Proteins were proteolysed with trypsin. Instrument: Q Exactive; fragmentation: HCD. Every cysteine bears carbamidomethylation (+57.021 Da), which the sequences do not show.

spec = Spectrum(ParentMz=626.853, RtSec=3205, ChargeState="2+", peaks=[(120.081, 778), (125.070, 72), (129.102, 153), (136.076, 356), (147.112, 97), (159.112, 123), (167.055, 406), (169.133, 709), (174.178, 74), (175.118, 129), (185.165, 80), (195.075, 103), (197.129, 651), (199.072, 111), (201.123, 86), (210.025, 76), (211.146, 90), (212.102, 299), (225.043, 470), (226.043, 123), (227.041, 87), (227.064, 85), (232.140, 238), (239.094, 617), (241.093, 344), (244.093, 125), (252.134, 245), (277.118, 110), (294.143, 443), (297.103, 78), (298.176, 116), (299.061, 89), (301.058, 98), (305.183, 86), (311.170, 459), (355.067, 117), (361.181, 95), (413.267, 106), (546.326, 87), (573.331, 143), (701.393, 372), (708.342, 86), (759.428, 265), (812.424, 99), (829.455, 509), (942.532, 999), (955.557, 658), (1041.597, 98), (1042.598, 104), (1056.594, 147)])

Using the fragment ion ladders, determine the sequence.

Converting the precursor at m/z 626.853 (2+) to neutral mass gives 1251.691 Da.

From a start of water plus a proton (19.018), the y ions read from the C-terminal end:
y1 175.118: +156.100 = R
y2 232.140: +57.022 = G
y3 361.181: +129.041 = E
y5 573.331: +212.150 = a gap (could be L/I + V, in either order)
y6 701.393: +128.062 = Q
y7 829.455: +128.062 = Q
y8 942.532: +113.077 = L/I
y9 1041.597: +99.065 = V
From the last y ion to the whole peptide (MH+): 211.10 = a gap (could be N + P, in either order)

b ladder, read from the N-terminal end, beginning with a proton (1.007):
b2 212.102: +211.095 = a gap (could be N + P, in either order)
b3 311.170: +99.068 = V

These steps get as far as <211.095>VLQQ<212.150>EGR, leaving the gaps open. L stands for leucine or isoleucine, which have the same mass.

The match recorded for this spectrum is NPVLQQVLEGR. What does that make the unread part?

- NP: calculated 211.096, observed 211.095
- VL: calculated 212.152, observed 212.150
Total: 1251.694 Da calculated, 1251.691 Da from the precursor.

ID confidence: confident
Ion assignments: [(175.12, "y1"), (232.14, "y2"), (361.18, "y3"), (573.33, "y5"), (701.39, "y6"), (829.46, "y7"), (942.53, "y8"), (1041.60, "y9"), (212.10, "b2"), (311.17, "b3"), (812.42, "y7-NH3"), (195.08, "b2-NH3"), (294.14, "b3-NH3"), (1042.60, "y9 isotope")]